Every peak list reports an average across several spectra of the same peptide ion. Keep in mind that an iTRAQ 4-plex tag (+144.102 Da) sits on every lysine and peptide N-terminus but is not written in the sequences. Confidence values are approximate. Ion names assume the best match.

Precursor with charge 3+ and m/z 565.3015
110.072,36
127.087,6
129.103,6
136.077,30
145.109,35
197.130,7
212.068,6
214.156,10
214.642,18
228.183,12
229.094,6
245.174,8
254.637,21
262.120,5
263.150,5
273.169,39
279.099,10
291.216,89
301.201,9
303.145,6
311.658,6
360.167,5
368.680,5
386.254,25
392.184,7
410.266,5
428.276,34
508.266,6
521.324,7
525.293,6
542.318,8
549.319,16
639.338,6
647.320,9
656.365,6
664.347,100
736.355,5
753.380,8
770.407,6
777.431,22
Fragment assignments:
291.216  y1 +K
428.276  y2 +H
214.642  y2²⁺
542.318  y3 +N
656.365  y4 +N
770.407  y5 +N
273.169  b1 +Q
386.254  b2 +L
549.319  b3 +Y
664.347  b4 +D
777.431  b5 +L
410.266  y2-H2O
525.293  y3-NH3
263.150  y3-NH3²⁺
639.338  y4-NH3
753.380  y5-NH3
647.320  b4-NH3
245.174  a1
521.324  a3
229.094  internal NN
262.120  internal FN
279.099  internal YD
392.184  internal LYD
110.072  imm. H
136.077  imm. Y
145.109  tag ion
Best candidate: QLYDLFNNNHK
Estimated confidence: secure
Lower-ranked matches: -
Share of listed intensity explained: 83%; Order taken from the database: none

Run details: Species: Plasmodium falciparum. The spectra were recorded with HCD fragmentation.